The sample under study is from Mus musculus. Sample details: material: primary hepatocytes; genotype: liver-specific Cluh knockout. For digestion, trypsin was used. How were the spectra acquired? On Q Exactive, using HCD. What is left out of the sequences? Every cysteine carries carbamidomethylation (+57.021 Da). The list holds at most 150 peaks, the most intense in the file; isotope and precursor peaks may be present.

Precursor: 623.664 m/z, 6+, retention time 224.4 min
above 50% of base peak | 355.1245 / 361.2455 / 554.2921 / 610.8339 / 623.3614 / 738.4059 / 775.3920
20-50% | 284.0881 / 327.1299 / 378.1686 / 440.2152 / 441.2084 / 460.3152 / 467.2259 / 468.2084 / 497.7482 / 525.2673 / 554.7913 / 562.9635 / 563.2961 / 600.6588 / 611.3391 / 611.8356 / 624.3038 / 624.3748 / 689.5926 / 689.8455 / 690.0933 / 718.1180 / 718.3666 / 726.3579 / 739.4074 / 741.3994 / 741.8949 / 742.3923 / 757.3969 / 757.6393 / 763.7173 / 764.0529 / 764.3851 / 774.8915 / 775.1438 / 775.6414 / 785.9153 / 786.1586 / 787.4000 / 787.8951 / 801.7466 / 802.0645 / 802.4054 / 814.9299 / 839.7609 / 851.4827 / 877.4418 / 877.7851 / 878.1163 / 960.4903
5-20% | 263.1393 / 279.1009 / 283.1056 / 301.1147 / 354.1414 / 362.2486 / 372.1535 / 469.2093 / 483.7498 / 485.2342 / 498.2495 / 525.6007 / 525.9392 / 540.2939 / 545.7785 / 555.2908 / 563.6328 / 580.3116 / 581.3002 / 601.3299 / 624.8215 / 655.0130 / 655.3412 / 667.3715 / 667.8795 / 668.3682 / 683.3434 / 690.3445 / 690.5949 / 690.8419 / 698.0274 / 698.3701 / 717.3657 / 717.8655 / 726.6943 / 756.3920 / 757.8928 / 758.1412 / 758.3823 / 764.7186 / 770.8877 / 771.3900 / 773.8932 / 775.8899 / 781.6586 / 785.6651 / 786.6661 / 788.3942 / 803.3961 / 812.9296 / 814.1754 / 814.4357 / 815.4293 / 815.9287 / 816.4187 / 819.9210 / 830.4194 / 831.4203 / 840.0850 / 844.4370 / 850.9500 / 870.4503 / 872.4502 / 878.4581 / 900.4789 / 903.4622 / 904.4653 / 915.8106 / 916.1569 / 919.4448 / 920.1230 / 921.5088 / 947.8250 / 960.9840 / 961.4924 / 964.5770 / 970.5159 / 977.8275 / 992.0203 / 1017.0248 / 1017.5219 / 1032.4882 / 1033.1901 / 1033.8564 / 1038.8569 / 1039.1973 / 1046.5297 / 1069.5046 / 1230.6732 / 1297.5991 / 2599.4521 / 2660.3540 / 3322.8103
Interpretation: QGDAIIINASRWEHLIYQFGGHHELIDYVITK [fairly high, 90%]
Modifications: none | Monoisotopic mass: 3735.9162 Da | Cleavages seen: 15 of 31 | Protein: Probable imidazolonepropionase (Amdhd1, Q9DBA8) | Taxon: Mus musculus | Residues whose order the peaks leave open: Q1-D3, I6-A9, S10-L15, Y17-Q18, G20-H22, H23-E24, I30-K32
Marked peaks: 738.4059 -> y_6, 361.2455 -> y_3, 355.1245 -> b_4-NH3, 284.0881 -> b_3-NH3, 460.3152 -> y_4, 814.9299 -> y_14(2+), 739.4074 -> y_6 iso1, 468.2084 -> b_5-NH3, 741.8949 -> y_13(2+) iso1, 960.4903 -> y_16(2+), 851.4827 -> y_7, 787.4000 -> b_14-H2O(2+), 378.1686 -> int. DYV, 741.3994 -> y_13(2+), 467.2259 -> b_5-H2O, 742.3923 -> y_13(2+) iso2, 787.8951 -> b_14-H2O(2+) iso1, 485.2342 -> b_5, 580.3116 -> b_6-H2O, 354.1414 -> b_4-H2O, 844.4370 -> b_15-NH3(2+), 815.9287 -> y_14(2+) iso2, 362.2486 -> y_3 iso1, 1017.0248 -> y_17(2+), 1017.5219 -> y_17(2+) iso1, 301.1147 -> b_3, 1038.8569 -> b_27(3+), 788.3942 -> b_14-H2O(2+) iso2, 815.4293 -> y_14(2+) iso1, 870.4503 -> y_15-NH3(2+), 947.8250 -> y_23(3+), 900.4789 -> b_16-H2O(2+), 1039.1973 -> b_27(3+) iso1, 1046.5297 -> b_18-NH3(2+), 581.3002 -> b_6-NH3, 964.5770 -> y_8, 960.9840 -> y_16(2+) iso1, 961.4924 -> y_16(2+) iso2, 372.1535 -> b_4, 1230.6732 -> y_10, 469.2093 -> b_5-NH3 iso1, 283.1056 -> b_3-H2O